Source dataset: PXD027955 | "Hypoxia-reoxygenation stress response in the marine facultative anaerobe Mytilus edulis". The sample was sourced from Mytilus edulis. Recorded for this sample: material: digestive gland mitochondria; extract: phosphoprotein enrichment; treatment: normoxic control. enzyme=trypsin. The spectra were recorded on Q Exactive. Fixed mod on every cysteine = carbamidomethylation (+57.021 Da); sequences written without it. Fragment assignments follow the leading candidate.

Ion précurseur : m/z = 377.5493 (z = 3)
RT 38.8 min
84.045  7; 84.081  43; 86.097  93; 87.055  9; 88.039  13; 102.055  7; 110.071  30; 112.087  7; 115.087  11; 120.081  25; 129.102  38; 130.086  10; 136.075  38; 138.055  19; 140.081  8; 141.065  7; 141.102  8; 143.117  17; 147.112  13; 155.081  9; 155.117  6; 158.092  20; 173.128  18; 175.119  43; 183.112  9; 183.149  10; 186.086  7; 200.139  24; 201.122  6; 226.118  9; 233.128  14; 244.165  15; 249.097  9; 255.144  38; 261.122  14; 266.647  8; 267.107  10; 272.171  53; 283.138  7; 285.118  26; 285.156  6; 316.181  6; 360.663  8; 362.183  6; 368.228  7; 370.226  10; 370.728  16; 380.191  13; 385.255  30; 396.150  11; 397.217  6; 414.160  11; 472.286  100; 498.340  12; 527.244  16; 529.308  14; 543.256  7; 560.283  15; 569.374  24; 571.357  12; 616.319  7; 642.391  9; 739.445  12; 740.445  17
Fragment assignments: 84.081 (imm(K-NH3)) | 86.097 (imm(L/I)) | 87.055 (imm(N)) | 112.087 (imm(R-NH3)) | 136.075 (imm(Y)) | 158.092 (y_1-NH3+) | 173.128 (internal SL-CO) | 175.119 (y_1+) | 183.112 (internal SL-H2O) | 201.122 (internal SL) | 233.128 (internal PY-CO) | 255.144 (y_2-NH3+) | 261.122 (internal PY) | 272.171 (y_2+) | 283.138 (b_3-NH3+) | 368.228 (y_3-NH3+) | 380.191 (b_4-NH3+) | 385.255 (y_3+) | 397.217 (b_4+) | 472.286 (y_4+) | 543.256 (b_5-NH3+) | 560.283 (b_5+) | 571.357 (y_5+)
Leading candidate: GNKPYVSLPR
Posterior probability: 99%
Modified residues: none | Calculated mass: 1129.6244 Da | Precursor mass error: +1.5 ppm | Intensity explained: 53% | Bonds covered: 6 of 9 | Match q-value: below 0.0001 | Precursor neutral mass: 1129.626 Da